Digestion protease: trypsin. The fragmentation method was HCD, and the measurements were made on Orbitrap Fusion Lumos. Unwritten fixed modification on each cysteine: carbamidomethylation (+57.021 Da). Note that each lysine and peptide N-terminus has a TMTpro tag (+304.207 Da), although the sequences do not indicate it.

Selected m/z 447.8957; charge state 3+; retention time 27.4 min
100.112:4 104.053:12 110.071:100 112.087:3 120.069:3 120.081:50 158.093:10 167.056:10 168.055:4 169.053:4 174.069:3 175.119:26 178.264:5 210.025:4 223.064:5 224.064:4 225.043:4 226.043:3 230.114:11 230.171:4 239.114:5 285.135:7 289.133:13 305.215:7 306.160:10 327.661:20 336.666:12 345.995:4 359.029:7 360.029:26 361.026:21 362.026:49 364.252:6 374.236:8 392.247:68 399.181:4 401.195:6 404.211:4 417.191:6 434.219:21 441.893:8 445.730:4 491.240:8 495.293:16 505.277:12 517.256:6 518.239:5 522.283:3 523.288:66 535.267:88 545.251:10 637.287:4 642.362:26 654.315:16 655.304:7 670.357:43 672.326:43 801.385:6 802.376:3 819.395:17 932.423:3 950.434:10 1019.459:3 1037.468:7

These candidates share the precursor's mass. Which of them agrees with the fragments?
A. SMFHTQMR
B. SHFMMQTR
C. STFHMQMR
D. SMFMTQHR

A (SMFHTQMR). A count of matched b and y ions gives 12 for A, 5 for B, 5 for C and 9 for D.

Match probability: 99%
Marked peaks: y1 (175.119), y2 (306.160), y3 (434.219), y4 (535.267), y5 (672.326), y5^2+ (336.666), y6 (819.395), y7 (950.434), b1 (392.247), b2 (523.288), b3 (670.357), b4^2+ (404.211), y1-17 (158.093), y2-17 (289.133), y3-17 (417.191), y4-18 (517.256), y4-17 (518.239), y5-18 (654.315), y5-17 (655.304), y5-18^2+ (327.661), y6-18 (801.385), y6-18^2+ (401.195), y7-18 (932.423), b2-18 (505.277), b5-18^2+ (445.730), a1 (364.252), a2 (495.293), a3 (642.362), p-18^3+ (441.893), int TQ (230.114), int HT (239.114), int FH (285.135), M immonium (104.053), H immonium (110.071), R-17 immonium (112.087), F immonium (120.081), tag ion (305.215)